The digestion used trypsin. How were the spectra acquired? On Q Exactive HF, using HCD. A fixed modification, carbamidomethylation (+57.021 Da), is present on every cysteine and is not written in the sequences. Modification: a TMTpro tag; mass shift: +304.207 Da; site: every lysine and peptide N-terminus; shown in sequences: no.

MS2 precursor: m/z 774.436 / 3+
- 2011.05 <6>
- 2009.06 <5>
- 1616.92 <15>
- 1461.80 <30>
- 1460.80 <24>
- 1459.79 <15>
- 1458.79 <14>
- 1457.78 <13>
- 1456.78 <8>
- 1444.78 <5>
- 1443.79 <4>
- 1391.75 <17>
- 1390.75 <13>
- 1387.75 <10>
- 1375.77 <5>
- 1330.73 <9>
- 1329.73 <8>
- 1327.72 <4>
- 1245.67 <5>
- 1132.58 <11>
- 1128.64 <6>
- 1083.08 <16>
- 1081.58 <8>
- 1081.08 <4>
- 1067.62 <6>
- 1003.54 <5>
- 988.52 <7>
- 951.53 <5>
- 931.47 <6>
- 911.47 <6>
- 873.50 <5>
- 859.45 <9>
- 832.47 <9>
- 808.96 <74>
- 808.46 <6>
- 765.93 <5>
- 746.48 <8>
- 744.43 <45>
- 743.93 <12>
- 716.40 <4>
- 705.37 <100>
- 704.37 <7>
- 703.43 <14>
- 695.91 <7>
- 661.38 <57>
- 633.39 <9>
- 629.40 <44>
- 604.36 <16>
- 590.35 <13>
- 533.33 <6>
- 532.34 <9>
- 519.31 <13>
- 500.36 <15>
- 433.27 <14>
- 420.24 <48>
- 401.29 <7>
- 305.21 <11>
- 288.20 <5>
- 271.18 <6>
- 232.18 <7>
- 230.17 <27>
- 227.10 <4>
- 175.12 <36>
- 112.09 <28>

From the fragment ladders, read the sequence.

Precursor m/z 774.436 at 3+ works out to 2320.286 Da neutral mass.

y ions in order from the C-terminus, measured from water plus a proton (19.018):
y1 175.12: +156.10 = R
y2 288.20: +113.08 = L/I
y3 401.29: +113.09 = L/I
y4 500.36: +99.07 = V
y5 629.40: +129.04 = E
y6 744.43: +115.03 = D
y7 859.45: +115.02 = D
y? 1616.92: +757.47 = a stretch of undetermined residues
From the last y ion to the whole peptide (MH+): 704.37 = a stretch of undetermined residues

b series from the N-terminal end, starting value H+ (1.007):
b1 420.24: +419.23 = D with the terminal +304.21
b2 519.31: +99.07 = V
b3 590.35: +71.04 = A
b4 705.37: +115.02 = D
b6 931.47: +226.10 = possibly E + P

Given the precursor mass, the b ion at 931.47 and the y ion at 859.45 break bonds that are 531.38 apart: possibly K(+304.21) + V

These singly charged ions give only part of the sequence: DVAD<gap 226.10><gap 531.38>DDEVLLR. L stands for leucine or isoleucine, which have the same mass.

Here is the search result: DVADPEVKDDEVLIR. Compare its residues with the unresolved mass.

Gap 226.10 -> PE (226.095)
Gap 531.38 -> VK(+304.21) (531.371)
The whole peptide comes to 2320.277 Da, against 2320.286 measured.

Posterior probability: 99%
Fragment matches: y1+ at 175.12; y2+ at 288.20; y3+ at 401.29; y4+ at 500.36; y5+ at 629.40; y6+ at 744.43; y7+ at 859.45; y9++ at 695.91; y11+ at 1616.92; y11++ at 808.96; y14++ at 951.53; b1+ at 420.24; b2+ at 519.31; b3+ at 590.35; b4+ at 705.37; b6+ at 931.47; b11++ at 911.47; y2-NH3+ at 271.18; internal PE at 227.10; internal PEVKD at 873.50; internal PEVKDD at 988.52; imm. R-NH3 at 112.09; intact tag at 305.21